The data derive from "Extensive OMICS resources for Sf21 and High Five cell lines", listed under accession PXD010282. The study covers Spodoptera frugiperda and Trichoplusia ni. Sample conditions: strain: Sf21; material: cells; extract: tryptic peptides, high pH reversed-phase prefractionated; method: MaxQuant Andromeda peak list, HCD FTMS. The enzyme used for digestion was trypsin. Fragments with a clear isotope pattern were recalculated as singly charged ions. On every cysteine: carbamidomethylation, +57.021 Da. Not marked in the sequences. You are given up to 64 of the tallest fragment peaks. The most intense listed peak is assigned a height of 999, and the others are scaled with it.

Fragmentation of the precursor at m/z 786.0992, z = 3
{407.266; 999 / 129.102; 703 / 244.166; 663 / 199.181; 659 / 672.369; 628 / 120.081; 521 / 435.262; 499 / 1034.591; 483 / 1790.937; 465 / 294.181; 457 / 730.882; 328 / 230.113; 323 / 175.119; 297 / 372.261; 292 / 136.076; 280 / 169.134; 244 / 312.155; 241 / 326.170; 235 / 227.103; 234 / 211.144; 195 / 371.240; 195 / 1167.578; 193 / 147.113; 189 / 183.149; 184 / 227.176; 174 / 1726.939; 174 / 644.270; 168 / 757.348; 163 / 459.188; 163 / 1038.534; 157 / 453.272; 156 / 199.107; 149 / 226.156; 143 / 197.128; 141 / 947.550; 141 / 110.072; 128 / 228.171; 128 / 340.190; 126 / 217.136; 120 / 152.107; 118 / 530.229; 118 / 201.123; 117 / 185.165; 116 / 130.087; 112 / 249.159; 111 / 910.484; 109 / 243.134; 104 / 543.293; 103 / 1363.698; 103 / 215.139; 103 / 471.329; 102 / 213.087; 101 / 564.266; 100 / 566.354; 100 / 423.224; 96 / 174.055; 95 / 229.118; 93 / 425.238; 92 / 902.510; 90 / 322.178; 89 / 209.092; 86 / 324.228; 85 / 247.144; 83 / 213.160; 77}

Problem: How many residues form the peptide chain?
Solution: The peptide has 21 residues.

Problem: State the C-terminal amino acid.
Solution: Residue: lysine (K).

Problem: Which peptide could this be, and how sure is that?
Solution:
- EPLIIPVDM(ox)ANISSFLEVKPK 99%

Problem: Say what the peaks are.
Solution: 120.081: Imm-F | 129.102: y1-H2O | 130.087: y1-NH3 | 147.113: y1 | 199.107: a2 | 209.092: b2-H2O | 226.156: y2-H2O | 227.103: b2 | 244.166: y2 | 312.155: internal-PVD | 322.178: b3-H2O | 324.228: internal-PLI | 340.190: b3 | 372.261: y3 | 425.238: internal-IPVD | 435.262: b4-H2O | 453.272: b4 | 459.188: internal-PVDM(ox) | 471.329: y4 | 530.229: internal-PVDM(ox)A | 566.354: b5 | 644.270: internal-PVDM(ox)AN | 947.550: y8 | 1034.591: y9 | 1726.939: y16-CH4SO | 1790.937: y16

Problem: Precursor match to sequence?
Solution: Expected m/z 786.0993; deviation -0.1 ppm.

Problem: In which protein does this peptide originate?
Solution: Trafficking protein particle complex subunit 11 (LOC118265818, A0A9R0CZH8, Spodoptera frugiperda), residues 571 to 591; the same sequence is also encoded elsewhere (other genes: 1).